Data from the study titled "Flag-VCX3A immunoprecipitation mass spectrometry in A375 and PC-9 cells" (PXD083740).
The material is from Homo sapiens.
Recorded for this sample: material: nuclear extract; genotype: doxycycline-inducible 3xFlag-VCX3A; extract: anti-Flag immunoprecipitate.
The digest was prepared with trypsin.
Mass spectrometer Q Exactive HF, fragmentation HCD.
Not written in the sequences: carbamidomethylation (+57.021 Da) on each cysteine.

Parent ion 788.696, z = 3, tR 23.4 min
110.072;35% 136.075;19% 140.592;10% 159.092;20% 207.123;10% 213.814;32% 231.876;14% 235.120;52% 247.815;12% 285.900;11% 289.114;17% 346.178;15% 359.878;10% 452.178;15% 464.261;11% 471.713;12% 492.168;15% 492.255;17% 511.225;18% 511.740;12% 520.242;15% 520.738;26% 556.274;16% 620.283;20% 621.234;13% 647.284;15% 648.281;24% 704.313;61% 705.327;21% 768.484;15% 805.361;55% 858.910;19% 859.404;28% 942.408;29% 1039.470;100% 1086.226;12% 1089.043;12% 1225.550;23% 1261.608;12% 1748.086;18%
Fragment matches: H immonium (110.072); Y immonium (136.075); W immonium (159.092); int HP-CO (207.123); int HP (235.120); b3-H2O (346.178); y8²⁺ (471.713); int PGTHV (492.255); b4 (511.225); y9²⁺ (520.242); b9²⁺ (520.738); a5 (620.283); y5 (647.284); b5 (648.281); y6 (704.313); y18³⁺ (705.327); y7 (805.361); y15²⁺ (858.910); b15²⁺ (859.404); y8 (942.408); y9 (1039.470); y10 (1225.550); b11-CH4SO (1261.608)
Putative peptide: YSIM(ox)HPGTHVWPHTGPTNCR
Match probability: 0.90
Formula: C103H150N32O29S2; Theoretical neutral mass: 2363.0688 Da; Cleavages seen: 10 of 19; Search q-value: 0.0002; Stretches of unproven order: Y1-S2, I3-M4, P6-H9, P16-R20